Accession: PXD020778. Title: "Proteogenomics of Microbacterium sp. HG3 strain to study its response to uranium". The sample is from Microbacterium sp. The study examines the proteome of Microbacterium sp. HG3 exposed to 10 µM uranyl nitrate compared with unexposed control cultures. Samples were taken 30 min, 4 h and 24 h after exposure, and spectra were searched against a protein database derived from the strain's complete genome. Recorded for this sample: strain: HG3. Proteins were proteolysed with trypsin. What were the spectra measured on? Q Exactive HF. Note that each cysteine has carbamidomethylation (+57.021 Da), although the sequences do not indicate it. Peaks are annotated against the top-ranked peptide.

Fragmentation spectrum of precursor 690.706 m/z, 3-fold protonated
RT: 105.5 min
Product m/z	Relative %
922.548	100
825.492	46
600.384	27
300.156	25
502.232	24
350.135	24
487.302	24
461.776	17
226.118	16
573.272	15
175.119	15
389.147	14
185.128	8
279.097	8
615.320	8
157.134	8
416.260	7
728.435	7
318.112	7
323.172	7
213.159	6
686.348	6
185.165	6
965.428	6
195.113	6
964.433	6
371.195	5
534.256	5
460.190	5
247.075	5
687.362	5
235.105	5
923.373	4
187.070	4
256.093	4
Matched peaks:
m/z 175.119: y1
m/z 416.260: y4
m/z 487.302: y5
m/z 600.384: y6
m/z 728.435: y7
m/z 825.492: y8
m/z 922.548: y9
m/z 461.776: y9^2
m/z 185.128: b2
m/z 300.156: b3
m/z 502.232: b5
m/z 615.320: b6
m/z 686.348: b7
m/z 964.433: b9
m/z 157.134: a2
m/z 187.070: internal AD
m/z 195.113: internal PP
m/z 226.118: internal PQ
m/z 235.105: internal AY
m/z 247.075: internal DM
m/z 279.097: internal YD
m/z 318.112: internal ADM
m/z 323.172: internal PPQ
m/z 350.135: internal AYD
m/z 389.147: internal ADMA
m/z 965.428: b9 iso1
Top candidate: IADMAIAYDALPPQIAALGR
Confidence: high
Mods: none | Molecular formula: C93H152N24O27S | Calculated mass: 2069.0979 Da | Bonds covered: 13 of 19 | Precursor neutral mass: 2069.096 Da